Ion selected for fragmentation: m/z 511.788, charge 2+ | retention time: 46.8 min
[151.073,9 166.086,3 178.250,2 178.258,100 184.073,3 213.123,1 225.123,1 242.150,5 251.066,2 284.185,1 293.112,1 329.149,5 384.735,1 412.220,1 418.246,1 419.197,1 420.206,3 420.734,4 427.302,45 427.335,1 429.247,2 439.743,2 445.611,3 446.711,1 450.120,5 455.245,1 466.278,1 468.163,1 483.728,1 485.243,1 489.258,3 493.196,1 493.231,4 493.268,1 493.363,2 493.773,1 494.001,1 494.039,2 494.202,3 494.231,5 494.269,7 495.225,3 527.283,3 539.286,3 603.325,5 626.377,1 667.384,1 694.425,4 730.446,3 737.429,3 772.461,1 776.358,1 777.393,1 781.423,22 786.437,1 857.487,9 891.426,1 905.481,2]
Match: IQNKPLYF
Probability: 0.99
Chemical formula: C50H75N11O12
Theoretical neutral mass: 1021.5597 Da
Intensity explained: 20%
Precursor neutral mass: 1021.561 Da
Fragment ions: 166.086 [y1 +F]; 329.149 [y2 +Y]; 539.286 [y4 +PL]; 667.384 [y5 +K]; 781.423 [y6 +N]; 455.245 [y7(2+) +Q]; 242.150 [b2 +IQ]; 694.425 [b6]; 857.487 [b7 +Y]; 429.247 [b7(2+)]; 225.123 [b2-NH3]; 466.278 [b4-H2O]; 420.734 [b7-NH3(2+)]

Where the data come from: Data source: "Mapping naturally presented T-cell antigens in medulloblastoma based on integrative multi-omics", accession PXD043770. The origin of the sample is Homo sapiens. The sample: material: brain tumor tissue; clinical group: medulloblastoma; extract: HLA class I immunoprecipitation (W6/32). Peptides analyzed as is, no protease digest. Measured on Orbitrap Fusion Lumos (CID).